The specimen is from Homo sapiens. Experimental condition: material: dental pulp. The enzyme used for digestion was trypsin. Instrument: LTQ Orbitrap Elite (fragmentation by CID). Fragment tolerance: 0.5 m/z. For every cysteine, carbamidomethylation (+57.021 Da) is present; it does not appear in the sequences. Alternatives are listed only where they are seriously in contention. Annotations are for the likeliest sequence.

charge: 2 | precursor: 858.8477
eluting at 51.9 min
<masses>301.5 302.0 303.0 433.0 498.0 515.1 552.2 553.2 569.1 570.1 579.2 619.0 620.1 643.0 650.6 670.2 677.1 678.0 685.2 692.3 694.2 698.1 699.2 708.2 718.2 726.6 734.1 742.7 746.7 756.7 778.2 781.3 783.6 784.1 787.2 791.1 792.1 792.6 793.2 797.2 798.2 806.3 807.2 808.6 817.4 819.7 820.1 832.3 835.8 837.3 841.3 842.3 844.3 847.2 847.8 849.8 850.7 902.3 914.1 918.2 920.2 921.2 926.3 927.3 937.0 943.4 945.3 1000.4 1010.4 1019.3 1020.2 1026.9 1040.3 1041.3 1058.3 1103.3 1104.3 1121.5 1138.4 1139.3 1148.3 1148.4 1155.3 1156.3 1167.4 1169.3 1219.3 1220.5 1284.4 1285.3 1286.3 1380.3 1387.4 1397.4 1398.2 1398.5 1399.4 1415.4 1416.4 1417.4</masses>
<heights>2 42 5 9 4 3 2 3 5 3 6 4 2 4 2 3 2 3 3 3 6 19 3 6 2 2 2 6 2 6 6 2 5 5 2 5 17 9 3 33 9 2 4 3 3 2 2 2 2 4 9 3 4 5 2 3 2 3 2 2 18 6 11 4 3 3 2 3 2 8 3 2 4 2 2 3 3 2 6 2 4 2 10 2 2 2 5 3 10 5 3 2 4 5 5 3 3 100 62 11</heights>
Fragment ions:
920.2 → y(7)
1138.4 → y(9) +FA
579.2 → b(4)
797.2 → b(6) +FA
926.3 → b(7) +E
902.3 → y(7)-H2O
302.0 → b(2)-NH3
708.2 → b(5)-H2O
698.1 → a(5)
798.2 → b(6) M+1
921.2 → y(7) M+1
927.3 → b(7) M+1
1139.3 → y(9) M+1
Peptide call: [Acetyl]-M[Oxidation]ELM[Oxidation]FAEWEDGER
Conf.: 90%
Chemical formula: C73H105N17O27S2; Calculated monoisotopic mass: 1715.6807 Da; Precursor error: +0.1 ppm; Matched intensity: 25%; Bond coverage: 3 of 12; Source protein: Zinc finger SWIM domain-containing protein 8 (ZSWIM8, A7E2V4); Species: Homo sapiens; Neutral mass: 1715.681 Da; Residues the ladder does not order: M1-M4, F5-A6, W8-R13